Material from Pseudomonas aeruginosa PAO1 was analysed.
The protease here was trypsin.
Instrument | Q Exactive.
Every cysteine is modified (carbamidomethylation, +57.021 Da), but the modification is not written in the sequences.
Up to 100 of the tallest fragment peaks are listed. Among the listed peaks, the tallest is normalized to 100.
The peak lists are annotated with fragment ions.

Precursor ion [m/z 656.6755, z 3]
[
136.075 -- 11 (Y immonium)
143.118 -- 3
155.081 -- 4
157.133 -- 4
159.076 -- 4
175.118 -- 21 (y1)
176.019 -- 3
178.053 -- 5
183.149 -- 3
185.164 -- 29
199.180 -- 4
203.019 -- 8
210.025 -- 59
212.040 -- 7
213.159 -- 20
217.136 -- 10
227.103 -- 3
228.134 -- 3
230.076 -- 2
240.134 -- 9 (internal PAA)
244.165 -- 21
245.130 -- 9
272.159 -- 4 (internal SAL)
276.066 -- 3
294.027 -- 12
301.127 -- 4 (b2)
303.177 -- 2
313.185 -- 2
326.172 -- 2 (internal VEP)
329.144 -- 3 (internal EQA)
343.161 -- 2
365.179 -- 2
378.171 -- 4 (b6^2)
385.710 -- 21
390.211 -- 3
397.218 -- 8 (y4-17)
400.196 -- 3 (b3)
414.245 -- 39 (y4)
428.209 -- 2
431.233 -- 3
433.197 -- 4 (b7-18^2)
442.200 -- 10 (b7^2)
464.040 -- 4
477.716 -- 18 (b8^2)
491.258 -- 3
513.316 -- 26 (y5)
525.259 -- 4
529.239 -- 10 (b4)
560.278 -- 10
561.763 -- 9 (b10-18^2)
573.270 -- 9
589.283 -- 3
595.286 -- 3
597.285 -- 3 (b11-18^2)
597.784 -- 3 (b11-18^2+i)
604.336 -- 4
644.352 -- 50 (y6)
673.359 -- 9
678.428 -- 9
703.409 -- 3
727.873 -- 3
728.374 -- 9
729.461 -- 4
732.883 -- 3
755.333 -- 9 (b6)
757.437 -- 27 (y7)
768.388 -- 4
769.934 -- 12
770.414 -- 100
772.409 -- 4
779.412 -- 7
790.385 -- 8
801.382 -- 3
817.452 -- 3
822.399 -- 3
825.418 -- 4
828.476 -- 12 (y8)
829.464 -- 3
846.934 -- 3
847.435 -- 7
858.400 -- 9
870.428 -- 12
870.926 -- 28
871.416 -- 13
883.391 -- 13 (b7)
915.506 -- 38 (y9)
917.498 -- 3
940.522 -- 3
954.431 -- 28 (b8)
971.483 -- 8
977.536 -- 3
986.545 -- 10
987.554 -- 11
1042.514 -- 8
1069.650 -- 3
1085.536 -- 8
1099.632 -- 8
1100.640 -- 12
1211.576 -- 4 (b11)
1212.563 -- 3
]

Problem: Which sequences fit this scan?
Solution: YHVEPEQAVSALMVPAAR
P(correct): 90%